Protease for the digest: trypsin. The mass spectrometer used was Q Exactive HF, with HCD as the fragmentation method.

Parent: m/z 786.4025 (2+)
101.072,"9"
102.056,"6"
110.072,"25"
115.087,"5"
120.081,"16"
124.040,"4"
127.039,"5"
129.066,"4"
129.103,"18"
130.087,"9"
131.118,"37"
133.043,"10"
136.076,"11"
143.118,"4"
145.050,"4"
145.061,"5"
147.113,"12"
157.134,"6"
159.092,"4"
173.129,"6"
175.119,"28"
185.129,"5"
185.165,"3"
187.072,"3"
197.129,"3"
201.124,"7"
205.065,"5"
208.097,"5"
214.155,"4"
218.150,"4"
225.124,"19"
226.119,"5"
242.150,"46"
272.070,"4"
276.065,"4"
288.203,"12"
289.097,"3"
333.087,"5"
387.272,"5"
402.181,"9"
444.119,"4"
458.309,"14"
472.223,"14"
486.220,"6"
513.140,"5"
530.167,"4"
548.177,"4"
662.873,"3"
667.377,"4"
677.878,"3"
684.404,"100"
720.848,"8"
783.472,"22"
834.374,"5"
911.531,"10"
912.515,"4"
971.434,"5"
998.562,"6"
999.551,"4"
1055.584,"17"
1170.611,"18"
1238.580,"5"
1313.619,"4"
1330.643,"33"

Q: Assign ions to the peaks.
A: 175.119 [y1] | 288.203 [y2] | 387.272 [y3] | 458.309 [y4] | 684.404 [y6] | 783.472 [y7] | 911.531 [y8] | 998.562 [y9] | 1055.584 [y10] | 1170.611 [y11] | 1330.643 [y12] | 242.150 [b2] | 402.181 [b3] | 667.377 [y6-NH3] | 1313.619 [y12-NH3] | 720.848 [y13-H2O++] | 225.124 [b2-NH3] | 214.155 [a2] | 145.061 [internal-GS] | 197.129 [internal-VP] | 276.065 [internal-C(+57.02)N(+0.98)] | 289.097 [internal-QC(+57.02)] | 333.087 [internal-C(+57.02)N(+0.98)G] | 101.072 [imm Q] | 102.056 [imm E] | 133.043 [imm C(cam)]

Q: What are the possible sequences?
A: LQC(+57.02)N(+0.98)GSQVPEAVLR
Confidence: 0.99
Lower-ranked matches: -

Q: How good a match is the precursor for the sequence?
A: The error is +8.3 ppm relative to the theoretical m/z of 786.3959.

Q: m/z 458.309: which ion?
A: The ion y4 gives the peak at m/z 458.309; it corresponds to the last 4 residues (AVLR), charge 1+.

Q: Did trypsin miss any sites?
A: None were missed.

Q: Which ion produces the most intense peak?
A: The identity of the m/z 684.404 peak is y6: the last 6 residues (PEAVLR), charge 1+.